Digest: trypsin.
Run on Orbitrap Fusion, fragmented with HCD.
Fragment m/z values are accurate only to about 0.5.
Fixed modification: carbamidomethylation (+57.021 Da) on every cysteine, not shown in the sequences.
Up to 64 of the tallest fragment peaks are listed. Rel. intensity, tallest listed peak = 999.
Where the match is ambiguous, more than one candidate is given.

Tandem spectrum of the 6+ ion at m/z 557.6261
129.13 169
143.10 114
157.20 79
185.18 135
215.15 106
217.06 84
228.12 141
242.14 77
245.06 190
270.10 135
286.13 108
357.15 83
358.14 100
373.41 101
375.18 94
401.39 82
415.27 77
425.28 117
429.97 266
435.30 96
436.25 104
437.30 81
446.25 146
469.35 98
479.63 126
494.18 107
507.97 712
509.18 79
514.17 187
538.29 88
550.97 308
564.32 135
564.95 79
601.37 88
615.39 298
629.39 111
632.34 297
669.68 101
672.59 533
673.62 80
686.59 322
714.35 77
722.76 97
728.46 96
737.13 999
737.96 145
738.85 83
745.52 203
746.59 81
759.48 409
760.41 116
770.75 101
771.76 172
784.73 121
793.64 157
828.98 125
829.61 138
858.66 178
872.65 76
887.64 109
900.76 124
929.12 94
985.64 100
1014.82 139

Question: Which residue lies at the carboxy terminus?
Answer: That is lysine (K).

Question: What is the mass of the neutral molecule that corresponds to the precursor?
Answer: 3339.713 Da, the result of (m/z minus 1.00728) times 6.

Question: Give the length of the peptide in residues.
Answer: 29 amino acid residues.

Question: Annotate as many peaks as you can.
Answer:
ion	m/z
b2	228.12
b3	357.15
y6(2+)	373.41
y7(2+)	429.97
y4	469.35
y8(2+)	479.63
b4	494.18
y9(2+)	507.97
b9(2+)	550.97
b10(2+) or y5-NH3	615.39
y5	632.34
b11(2+)	672.59
y12(2+)	686.59
b12(2+)	737.13
y6	745.52
y6 iso1	746.59
b6	759.48
b6 iso1	760.41
y14(2+)	771.76
b13(2+)	793.64
y7	858.66
b7	872.65
b15(2+)	900.76
b16(2+)	929.12
b8 or b17(2+)	985.64
y9	1014.82

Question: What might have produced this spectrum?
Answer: VQEHQHILDENEIVDGIDELGVLLYGHKK
ID confidence: 0.99

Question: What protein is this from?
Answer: Homospermidine synthase (KEC54_11670, A0AAX3WKM8), residues 349 to 377; number of other genes with the same peptide: 2.

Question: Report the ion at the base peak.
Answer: The ion b12(2+) gives the peak at m/z 737.13; it corresponds to the first 12 residues (VQEHQHILDENE), charge 2+.

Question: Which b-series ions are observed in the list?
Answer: b2, b3, b4, b6, b7, b9, b11, b12, b13, b15 and b16.

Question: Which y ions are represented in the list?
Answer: y4, y5, y6, y7, y8, y9, y12 and y14.